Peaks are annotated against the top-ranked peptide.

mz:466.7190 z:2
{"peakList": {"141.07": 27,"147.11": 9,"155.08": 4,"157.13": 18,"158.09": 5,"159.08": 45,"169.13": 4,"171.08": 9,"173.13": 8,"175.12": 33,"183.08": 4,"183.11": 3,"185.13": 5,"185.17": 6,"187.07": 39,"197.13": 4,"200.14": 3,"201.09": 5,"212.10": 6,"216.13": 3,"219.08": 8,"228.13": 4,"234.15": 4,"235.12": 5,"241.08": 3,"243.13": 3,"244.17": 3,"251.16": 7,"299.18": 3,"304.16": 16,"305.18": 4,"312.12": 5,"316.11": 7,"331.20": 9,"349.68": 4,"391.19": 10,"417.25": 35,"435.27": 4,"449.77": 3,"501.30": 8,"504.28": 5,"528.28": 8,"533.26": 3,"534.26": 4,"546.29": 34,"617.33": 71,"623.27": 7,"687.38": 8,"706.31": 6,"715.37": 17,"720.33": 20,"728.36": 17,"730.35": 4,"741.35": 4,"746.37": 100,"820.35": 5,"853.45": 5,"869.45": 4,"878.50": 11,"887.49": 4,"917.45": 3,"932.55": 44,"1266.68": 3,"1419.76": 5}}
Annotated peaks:
175.12	y1
304.16	y2
417.25	y3
546.29	y4
617.33	y5
746.37	y6
187.07	b2
316.11	b3
158.09	y1-NH3
528.28	y4-H2O
728.36	y6-H2O
159.08	a2
183.08	EA-H2O internal
201.09	EA internal
243.13	EL internal
Interpretation: GEEAELER
Match confidence: confident
Alternatives: n/a
From protein: FERM domain-containing protein 4A (Frmd4a, Q8BIE6) | Organism: Mus musculus | Stretches of unproven order: G1-E2

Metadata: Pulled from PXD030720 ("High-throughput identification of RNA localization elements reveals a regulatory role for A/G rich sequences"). The material is from Mus musculus. Experimental condition: material: RNA pull-down eluate from differentiated neuronal cell lysate; extract: desthiobiotinylated RNA affinity purification. Digestion: trypsin. Instrument of acquisition: Q Exactive HF. Charge deconvolution was applied to those fragments whose charge was readable.